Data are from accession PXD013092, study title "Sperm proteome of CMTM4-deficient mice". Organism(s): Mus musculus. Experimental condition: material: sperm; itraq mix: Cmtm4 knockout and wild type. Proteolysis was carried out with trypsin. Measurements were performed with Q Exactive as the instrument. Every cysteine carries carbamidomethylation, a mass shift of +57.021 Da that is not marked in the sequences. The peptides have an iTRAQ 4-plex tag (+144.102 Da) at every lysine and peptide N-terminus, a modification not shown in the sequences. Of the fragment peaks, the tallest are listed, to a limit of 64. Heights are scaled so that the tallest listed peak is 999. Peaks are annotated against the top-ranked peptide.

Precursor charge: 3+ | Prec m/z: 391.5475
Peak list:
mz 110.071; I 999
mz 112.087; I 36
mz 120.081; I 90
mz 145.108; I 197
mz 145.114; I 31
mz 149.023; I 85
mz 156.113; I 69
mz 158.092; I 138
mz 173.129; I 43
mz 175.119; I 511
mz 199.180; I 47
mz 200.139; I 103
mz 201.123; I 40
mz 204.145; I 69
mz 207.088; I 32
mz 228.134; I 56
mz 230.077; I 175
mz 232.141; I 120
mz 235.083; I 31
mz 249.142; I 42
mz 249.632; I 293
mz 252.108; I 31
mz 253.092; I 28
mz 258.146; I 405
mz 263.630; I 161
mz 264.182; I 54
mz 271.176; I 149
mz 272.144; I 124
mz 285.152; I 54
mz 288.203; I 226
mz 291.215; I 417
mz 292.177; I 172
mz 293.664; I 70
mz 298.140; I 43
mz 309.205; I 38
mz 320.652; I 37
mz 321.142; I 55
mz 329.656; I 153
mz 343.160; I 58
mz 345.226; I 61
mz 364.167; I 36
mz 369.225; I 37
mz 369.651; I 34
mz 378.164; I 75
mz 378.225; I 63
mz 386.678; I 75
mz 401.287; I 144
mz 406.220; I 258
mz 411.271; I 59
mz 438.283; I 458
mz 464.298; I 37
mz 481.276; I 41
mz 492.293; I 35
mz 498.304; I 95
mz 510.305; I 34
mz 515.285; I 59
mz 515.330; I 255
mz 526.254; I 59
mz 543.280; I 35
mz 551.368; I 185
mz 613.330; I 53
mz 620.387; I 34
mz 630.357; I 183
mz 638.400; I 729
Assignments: 110.07 is imm H; 112.09 is imm R-NH3; 120.08 is imm F; 145.11 is intact tag; 158.09 is y1-NH3+; 175.12 is y1+; 200.14 is internal-NL-CO; 228.13 is internal-NL; 230.08 is internal-DN; 252.11 is internal-NH; 253.09 is internal-HD; 263.63 is b3-NH3++; 264.18 is a1+; 271.18 is y2-NH3+; 272.14 is b3++; 288.20 is y2+; 292.18 is b1+; 320.65 is b4-H2O++; 321.14 is b4-NH3++; 329.66 is b4++; 343.16 is internal-DNL; 378.16 is b5-NH3++; 378.23 is a2+; 386.68 is b5++; 401.29 is y3+; 406.22 is b2+; 498.30 is y4-NH3+; 515.29 is a3+; 515.33 is y4+; 526.25 is b3-NH3+; 543.28 is b3+; 613.33 is y5-NH3+; 630.36 is y5+
Candidates:
1) FNHDNLLR (very high)
Mods: only the fixed ones
Monoisotopic mass: 1171.6220 Da
Share of listed intensity explained: 57%
Bonds covered: 7 of 7
From protein: Tektin-4 (Tekt4, Q149S1)
Location: 260-267
Order taken from the database: none